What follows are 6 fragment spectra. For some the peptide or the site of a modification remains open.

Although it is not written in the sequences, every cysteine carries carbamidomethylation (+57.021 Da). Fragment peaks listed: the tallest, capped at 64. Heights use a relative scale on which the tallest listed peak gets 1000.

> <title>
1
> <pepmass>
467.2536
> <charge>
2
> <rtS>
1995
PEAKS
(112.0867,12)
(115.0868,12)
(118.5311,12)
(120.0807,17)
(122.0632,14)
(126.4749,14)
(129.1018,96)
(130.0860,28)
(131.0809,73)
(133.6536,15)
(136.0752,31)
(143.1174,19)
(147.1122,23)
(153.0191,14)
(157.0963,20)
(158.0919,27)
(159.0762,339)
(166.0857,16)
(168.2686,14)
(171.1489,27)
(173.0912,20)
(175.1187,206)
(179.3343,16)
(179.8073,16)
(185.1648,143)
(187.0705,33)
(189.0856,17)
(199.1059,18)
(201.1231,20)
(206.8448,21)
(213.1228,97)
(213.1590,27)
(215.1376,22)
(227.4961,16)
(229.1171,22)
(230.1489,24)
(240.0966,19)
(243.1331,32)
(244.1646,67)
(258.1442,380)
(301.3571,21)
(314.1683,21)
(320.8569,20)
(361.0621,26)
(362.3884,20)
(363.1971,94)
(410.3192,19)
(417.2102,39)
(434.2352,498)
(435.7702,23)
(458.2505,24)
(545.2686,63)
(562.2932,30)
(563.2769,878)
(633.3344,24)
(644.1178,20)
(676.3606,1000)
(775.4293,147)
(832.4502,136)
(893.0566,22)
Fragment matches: [(676.3606, "y(6)"), (563.2769, "y(5)"), (258.1442, "b(2)"), (175.1187, "y(1)"), (545.2686, "y(5)-H2O"), (158.0919, "y(1)-NH3"), (230.1489, "a(2)"), (314.1683, "b(6)-NH3++"), (201.1231, "internal LS"), (112.0867, "imm R-NH3")]
Sequence: EKLSSVDR, very high, 98%
Molecular formula: C38H68N12O15; Monoisotopic mass: 932.4927 Da; Bonds covered: 3 of 7; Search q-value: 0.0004; Measured neutral mass: 932.493 Da

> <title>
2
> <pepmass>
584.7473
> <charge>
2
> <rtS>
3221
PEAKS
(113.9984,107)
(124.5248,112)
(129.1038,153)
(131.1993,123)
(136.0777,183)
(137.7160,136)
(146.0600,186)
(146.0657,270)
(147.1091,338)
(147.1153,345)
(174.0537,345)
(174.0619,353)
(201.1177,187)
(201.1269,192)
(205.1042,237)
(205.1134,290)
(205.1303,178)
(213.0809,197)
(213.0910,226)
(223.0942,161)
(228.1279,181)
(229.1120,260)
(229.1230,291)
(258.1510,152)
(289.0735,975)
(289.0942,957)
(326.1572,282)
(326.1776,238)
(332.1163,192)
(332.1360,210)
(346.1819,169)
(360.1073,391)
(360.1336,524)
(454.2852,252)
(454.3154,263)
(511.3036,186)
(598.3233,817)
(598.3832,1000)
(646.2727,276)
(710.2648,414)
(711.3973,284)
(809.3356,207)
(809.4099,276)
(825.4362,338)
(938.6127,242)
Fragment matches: [(289.0942, "b(2)"), (360.1336, "b(3)"), (174.0619, "b(1)"), (147.1153, "y(1)"), (146.0657, "a(1)"), (332.1360, "a(3)"), (129.1038, "y(1)-H2O"), (258.1510, "y(2)-H2O")]
Sequence: (ac)-MDAVDATM(ox)EK, high, 90%
Molecular formula: C46H77N11O20S2; Monoisotopic mass: 1167.4788 Da; Bonds covered: 4 of 9; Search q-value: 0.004; Measured neutral mass: 1167.480 Da

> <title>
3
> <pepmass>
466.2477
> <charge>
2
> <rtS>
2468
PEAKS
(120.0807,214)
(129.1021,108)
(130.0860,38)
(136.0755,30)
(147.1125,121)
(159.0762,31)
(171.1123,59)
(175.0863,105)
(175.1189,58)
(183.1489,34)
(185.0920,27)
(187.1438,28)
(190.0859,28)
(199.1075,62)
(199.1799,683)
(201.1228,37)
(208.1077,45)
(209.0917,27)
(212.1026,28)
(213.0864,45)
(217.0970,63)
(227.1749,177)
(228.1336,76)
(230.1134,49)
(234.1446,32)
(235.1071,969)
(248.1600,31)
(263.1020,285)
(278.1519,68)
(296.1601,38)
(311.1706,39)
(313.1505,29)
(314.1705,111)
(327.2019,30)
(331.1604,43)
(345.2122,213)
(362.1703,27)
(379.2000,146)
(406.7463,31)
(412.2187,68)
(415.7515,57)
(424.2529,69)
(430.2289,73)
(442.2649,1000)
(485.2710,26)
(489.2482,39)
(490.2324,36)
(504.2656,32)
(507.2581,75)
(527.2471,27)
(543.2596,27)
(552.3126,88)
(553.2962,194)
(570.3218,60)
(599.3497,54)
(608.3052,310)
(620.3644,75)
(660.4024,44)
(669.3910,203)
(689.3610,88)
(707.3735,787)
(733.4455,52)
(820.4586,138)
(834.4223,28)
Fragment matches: [(442.2649, "y(4)"), (235.1071, "a(2)"), (263.1020, "b(2)"), (120.0807, "imm F"), (345.2122, "y(3)"), (669.3910, "y(6)"), (553.2962, "y(5)-NH3"), (147.1125, "y(1)"), (129.1021, "y(1)-H2O"), (552.3126, "y(5)-H2O"), (228.1336, "internal VQ"), (424.2529, "y(4)-H2O"), (278.1519, "internal PPT-H2O"), (199.1075, "internal PT"), (570.3218, "y(5)"), (171.1123, "internal PT-CO"), (130.0860, "y(1)-NH3"), (296.1601, "internal PPT"), (490.2324, "b(4)"), (248.1600, "y(2)"), (327.2019, "y(3)-H2O"), (362.1703, "b(3)")]
Sequence: DFVQPPTK, high, 95%
Molecular formula: C43H66N10O13; Monoisotopic mass: 930.4811 Da; Bonds covered: 6 of 7; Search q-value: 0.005; Measured neutral mass: 930.481 Da

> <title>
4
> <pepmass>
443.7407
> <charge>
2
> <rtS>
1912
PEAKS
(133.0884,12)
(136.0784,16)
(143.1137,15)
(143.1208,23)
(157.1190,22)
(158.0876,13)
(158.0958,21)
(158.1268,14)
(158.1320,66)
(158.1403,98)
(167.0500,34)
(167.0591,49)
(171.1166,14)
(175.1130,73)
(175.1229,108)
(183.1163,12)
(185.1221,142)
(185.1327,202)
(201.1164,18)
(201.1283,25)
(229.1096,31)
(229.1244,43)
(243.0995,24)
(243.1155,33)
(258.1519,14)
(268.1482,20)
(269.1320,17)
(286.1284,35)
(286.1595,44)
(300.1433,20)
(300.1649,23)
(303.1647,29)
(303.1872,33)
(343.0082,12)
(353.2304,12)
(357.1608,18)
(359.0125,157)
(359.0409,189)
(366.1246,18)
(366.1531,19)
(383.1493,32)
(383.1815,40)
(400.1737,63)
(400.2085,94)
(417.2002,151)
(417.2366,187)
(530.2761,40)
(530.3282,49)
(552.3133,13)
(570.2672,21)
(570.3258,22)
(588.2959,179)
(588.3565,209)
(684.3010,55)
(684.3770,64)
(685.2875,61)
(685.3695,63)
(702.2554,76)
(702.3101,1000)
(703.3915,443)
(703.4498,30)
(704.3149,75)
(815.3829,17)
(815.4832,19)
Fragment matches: [(185.1327, "b(2)"), (417.2366, "y(3)"), (175.1229, "y(1)"), (400.2085, "y(3)-NH3"), (684.3770, "y(6)-H2O"), (685.3695, "y(6)-NH3"), (530.3282, "y(4)"), (286.1595, "y(2)-NH3"), (303.1872, "y(2)"), (300.1649, "b(3)"), (570.3258, "y(5)-NH3"), (158.0958, "y(1)-NH3"), (815.4832, "y(7)")]
Sequence: AIDGINQR, high, 85%
Molecular formula: C36H63N13O13; Monoisotopic mass: 885.4668 Da; Bonds covered: 7 of 7; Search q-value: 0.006; Measured neutral mass: 885.467 Da

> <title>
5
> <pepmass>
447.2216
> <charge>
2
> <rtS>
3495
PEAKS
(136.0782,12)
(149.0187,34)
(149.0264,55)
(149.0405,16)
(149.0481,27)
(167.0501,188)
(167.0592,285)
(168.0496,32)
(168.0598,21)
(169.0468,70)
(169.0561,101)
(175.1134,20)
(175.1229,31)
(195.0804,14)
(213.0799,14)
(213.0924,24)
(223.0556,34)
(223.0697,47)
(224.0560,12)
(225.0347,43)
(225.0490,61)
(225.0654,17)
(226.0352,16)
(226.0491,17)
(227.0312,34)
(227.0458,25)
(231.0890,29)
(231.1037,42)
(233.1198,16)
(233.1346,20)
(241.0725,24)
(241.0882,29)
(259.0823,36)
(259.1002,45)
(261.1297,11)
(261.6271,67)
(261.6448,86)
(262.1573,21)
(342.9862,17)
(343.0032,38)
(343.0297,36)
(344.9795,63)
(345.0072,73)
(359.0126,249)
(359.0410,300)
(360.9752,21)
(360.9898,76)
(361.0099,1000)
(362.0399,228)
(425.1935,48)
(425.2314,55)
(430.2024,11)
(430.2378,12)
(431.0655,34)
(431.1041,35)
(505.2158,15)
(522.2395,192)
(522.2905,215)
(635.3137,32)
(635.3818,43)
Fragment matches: [(261.6448, "y(4)++"), (259.1002, "b(2)"), (231.1037, "a(2)"), (175.1229, "y(1)"), (241.0882, "b(2)-H2O"), (262.1573, "y(2)"), (136.0782, "imm Y")]
Sequence: EELPYSR, moderate, 75%
Measured neutral mass: 892.429 Da

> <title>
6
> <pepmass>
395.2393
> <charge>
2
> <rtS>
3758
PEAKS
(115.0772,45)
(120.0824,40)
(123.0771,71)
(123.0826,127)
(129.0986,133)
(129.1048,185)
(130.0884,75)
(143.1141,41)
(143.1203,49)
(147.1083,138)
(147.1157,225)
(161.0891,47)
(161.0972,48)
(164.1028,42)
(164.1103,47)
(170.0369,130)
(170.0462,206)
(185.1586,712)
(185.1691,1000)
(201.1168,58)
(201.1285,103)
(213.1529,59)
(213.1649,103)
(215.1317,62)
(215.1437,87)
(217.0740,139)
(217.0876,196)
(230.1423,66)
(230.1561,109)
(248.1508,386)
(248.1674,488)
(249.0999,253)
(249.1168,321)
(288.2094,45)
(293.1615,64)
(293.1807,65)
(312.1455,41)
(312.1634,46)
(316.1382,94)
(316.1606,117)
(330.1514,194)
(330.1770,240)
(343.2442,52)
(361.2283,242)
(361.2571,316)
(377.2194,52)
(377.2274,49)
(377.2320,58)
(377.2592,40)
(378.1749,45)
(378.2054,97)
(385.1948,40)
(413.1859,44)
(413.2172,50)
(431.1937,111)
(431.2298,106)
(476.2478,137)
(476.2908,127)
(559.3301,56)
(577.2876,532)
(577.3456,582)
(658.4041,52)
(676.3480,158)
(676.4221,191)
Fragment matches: [(185.1691, "a(2)"), (248.1674, "y(2)"), (361.2571, "y(3)"), (330.1770, "y(6)-NH3++"), (147.1157, "y(1)"), (129.1048, "y(1)-H2O"), (230.1561, "y(2)-H2O"), (213.1649, "b(2)"), (130.0884, "y(1)-NH3"), (559.3301, "y(5)-H2O"), (343.2442, "y(3)-H2O")]
Sequence: LVTDLTK, moderate, 75%
Measured neutral mass: 788.464 Da

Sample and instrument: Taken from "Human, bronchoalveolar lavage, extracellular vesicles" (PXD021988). Taxonomy: Homo sapiens. Digestion was done with trypsin. The data come from Orbitrap Fusion Lumos.